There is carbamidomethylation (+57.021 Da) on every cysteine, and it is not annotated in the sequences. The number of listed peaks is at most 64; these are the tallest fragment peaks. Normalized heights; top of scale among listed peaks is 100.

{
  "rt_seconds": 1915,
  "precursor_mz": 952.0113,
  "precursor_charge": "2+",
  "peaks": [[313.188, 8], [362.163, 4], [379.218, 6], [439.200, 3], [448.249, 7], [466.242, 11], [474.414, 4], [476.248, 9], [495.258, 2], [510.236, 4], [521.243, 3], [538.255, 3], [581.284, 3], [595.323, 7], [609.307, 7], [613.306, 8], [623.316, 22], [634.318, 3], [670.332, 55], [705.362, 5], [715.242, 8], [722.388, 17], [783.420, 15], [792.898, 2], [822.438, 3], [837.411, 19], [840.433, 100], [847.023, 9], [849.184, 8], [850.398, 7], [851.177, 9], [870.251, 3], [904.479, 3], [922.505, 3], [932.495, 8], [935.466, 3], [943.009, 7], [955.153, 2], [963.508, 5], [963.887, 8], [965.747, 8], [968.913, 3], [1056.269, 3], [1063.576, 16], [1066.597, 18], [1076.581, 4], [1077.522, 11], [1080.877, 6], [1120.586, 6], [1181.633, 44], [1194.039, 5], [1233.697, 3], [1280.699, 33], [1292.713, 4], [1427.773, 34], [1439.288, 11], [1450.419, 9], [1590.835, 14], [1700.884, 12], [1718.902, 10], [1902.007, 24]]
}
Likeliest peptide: IAQYFVDLLGIGFSGFR (near certain)
PTMs: none
Monoisotopic mass: 1902.0040 Da
Intensity explained: 71%
Cleavages seen: 11 of 16
Precursor neutral mass: 1902.008 Da
Matched peaks: y8+ at 840.433 | y6+ at 670.332 | y11+ at 1181.633 | y13+ at 1427.773 | y12+ at 1280.699 | b5+ at 623.316 | b7+ at 837.411 | y10+ at 1066.597 | b6+ at 722.388 | b9+ at 1063.576 | y7+ at 783.420 | y14+ at 1590.835 | y15-H2O+ at 1700.884 | y4+ at 466.242 | y15+ at 1718.902 | b4+ at 476.248 | b8-H2O+ at 932.495 | b3+ at 313.188 | y5+ at 613.306 | prec-H2O++ at 943.009 | a5+ at 595.323 | b10+ at 1120.586 | b6-NH3+ at 705.362 | AQYF internal at 510.236 | b11+ at 1233.697 | QYF internal at 439.200 | y8-H2O+ at 822.438

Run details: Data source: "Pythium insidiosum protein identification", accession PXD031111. The sample material stems from Pythium sp. PV So7. Sample details: strain: Pi-S; material: cell-free culture filtrate; medium: Sabouraud dextrose broth; time: 7 days; treatment: 37 °C (body temperature). Digestion: trypsin. Instrument = Bruker Daltonics micrOTOF series.